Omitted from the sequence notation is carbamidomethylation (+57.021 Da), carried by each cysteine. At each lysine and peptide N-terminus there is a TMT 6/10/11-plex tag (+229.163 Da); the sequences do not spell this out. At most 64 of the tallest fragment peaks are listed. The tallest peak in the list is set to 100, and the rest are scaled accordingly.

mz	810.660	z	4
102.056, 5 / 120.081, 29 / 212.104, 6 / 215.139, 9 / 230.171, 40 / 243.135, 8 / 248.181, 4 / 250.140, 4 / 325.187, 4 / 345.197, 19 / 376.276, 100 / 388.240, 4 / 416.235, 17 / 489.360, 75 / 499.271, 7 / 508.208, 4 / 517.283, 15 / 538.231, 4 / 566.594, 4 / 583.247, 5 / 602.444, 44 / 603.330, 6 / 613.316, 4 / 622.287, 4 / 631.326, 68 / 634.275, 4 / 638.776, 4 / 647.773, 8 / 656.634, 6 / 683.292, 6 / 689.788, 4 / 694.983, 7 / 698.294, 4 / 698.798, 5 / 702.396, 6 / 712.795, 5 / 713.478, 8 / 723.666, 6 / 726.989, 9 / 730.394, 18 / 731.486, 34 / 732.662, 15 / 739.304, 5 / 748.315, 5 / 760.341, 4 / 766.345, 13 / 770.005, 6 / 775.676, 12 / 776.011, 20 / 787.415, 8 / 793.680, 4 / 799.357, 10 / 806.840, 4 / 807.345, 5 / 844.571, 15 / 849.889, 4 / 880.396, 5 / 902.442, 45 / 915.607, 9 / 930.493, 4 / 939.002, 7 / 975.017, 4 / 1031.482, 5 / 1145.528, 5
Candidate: DATNVGDEGGFAPNILENNEALELLK, carrying a calcium ion in place of two protons (+37.947 Da) at an undetermined site (probable)
Protein match: Beta-enolase (Eno3, P21550)
Position in protein: 203-228
Taxon: Mus musculus
Observed mass: 3238.611 Da
Assignments: {"y1": 376.276, "y2": 489.360, "b4": 631.326, "b7": 902.442, "y3": 602.444, "tag ion": 230.171, "y4": 731.486, "immonium F": 120.081, "b1": 345.197, "b5": 730.394, "b2": 416.235, "b3": 517.283, "y5": 844.571, "internal-LE-CO": 215.139, "y6": 915.607, "internal-LE": 243.135, "y4-H2O": 713.478, "b6": 787.415, "y14++": 939.002, "b3-H2O": 499.271, "a4": 603.330, "a5": 702.396, "internal-PN": 212.104, "b10": 1145.528, "immonium E": 102.056, "b8": 1031.482, "a2": 388.240, "b4-H2O": 613.316, "internal-PNI": 325.187, "y14-NH3++": 930.493}

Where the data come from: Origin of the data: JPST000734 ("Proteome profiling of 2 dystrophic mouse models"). Taxon: Mus musculus. The sample: strain: C57BL/6 background; material: tibialis anterior muscle; health: mixed: healthy and Duchenne muscular dystrophy models; time: 80 weeks of age; multiplexed genotypes: wild type, mdx, mdx52 (3 mice each); fraction: IEF fraction 04. The protease used was trypsin. Fragment spectra were generated by HCD and measured on Q Exactive.